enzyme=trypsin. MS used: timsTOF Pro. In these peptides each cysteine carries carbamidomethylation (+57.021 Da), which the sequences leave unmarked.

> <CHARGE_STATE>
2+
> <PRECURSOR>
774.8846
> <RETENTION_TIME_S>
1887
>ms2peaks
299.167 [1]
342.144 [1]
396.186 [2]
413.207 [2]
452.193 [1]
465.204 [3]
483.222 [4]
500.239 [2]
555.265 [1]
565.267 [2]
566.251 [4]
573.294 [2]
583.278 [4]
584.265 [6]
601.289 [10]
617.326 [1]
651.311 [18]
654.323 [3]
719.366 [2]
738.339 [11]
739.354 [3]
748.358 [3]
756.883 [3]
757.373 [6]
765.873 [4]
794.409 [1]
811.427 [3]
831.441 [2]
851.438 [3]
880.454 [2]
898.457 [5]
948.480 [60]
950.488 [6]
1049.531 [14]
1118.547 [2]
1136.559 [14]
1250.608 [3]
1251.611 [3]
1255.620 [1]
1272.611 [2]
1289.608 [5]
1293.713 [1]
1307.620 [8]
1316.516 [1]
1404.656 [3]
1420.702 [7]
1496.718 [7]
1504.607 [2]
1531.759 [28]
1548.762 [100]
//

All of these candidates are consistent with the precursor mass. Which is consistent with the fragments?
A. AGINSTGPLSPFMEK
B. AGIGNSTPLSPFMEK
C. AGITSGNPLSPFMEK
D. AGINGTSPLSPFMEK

(B)

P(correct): 99%
Explained peaks: b4 299.167; b5-NH3 396.186; b5 413.207; b6-NH3 483.222; b6 500.239; a7 573.294; b7-H2O 583.278; b7-NH3 584.265; b7 601.289; y5 651.311; y12^2 654.323; y6 738.339; y14^2 739.354; precursor-H2O^2 765.873; b9-NH3 794.409; b9 811.427; y7 851.438; b10-H2O 880.454; b10 898.457; y8 948.480; y9 1049.531; y10-H2O 1118.547; y10 1136.559; y11 1250.608; y11 iso1 1251.611; b13-H2O 1255.620; y12-H2O 1289.608; y12 1307.620; y13 1420.702; precursor 1548.762